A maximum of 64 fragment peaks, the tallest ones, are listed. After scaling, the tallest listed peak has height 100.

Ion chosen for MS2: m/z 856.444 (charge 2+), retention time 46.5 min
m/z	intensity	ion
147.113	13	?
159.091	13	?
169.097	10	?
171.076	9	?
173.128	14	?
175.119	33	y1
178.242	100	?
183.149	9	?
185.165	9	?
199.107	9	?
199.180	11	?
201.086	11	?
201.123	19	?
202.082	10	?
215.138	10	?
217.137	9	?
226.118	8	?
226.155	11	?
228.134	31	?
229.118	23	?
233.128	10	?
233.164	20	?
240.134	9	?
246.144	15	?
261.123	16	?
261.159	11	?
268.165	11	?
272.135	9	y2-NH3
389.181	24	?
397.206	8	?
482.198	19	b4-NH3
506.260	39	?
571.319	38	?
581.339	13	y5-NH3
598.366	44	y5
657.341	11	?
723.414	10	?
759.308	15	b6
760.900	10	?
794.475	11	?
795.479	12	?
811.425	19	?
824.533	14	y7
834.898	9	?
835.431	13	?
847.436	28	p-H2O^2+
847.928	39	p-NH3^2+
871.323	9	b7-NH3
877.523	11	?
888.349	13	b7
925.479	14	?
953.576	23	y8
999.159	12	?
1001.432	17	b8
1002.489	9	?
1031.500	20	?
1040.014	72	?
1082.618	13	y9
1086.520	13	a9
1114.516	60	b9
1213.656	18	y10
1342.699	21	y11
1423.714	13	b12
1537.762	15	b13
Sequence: [Acetyl]-GNREMEELIPLVNR
Chance of being right: 99%
Modifications: acetylation on the N-terminus; Molecular formula: C72H122N22O24S; Calculated monoisotopic mass: 1710.8723 Da; Bond coverage: 9 of 13; Source protein: Dynamin-3 (DNM3, Q9UQ16); Location: 2-15; Species: Homo sapiens; Measured neutral mass: 1710.873 Da; Order not fixed by the main ion series: G1-R3, P10-V12

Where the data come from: The sample derives from Homo sapiens. The sample: material: post mortem brain cortex. The sample was digested using trypsin. The instrument in this experiment was Orbitrap Fusion Lumos; ions were fragmented by HCD.